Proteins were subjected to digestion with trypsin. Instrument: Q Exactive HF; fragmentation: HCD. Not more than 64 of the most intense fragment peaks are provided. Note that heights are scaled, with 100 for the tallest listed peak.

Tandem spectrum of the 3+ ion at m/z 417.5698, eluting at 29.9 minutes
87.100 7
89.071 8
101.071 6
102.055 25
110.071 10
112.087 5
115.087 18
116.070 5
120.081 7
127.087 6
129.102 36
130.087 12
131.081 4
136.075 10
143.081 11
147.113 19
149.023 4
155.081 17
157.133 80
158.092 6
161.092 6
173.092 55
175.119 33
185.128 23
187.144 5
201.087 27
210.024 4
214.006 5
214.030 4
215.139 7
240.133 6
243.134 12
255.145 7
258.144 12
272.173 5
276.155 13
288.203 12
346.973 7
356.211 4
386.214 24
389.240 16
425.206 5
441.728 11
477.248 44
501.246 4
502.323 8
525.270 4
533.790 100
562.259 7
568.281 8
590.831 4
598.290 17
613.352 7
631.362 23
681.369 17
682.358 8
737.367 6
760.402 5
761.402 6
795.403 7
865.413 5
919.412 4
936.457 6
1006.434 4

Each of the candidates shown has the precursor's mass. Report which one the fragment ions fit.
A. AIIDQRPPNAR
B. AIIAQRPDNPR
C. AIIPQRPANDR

The answer is B. Number of matched b and y ions: 4 for A, 9 for B and 4 for C.

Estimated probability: 0.99
Peak identities: Imm-Q 101.071 | Imm-R-NH3 112.087 | a2 157.133 | y1-NH3 158.092 | y1 175.119 | b2 185.128 | y2-NH3 255.145 | y2 272.173 | y3 386.214 | y7²⁺ 441.728 | y8²⁺ 477.248 | y4 501.246 | y9²⁺ 533.790 | y5 598.290 | y6-NH3 737.367 | y8-NH3 936.457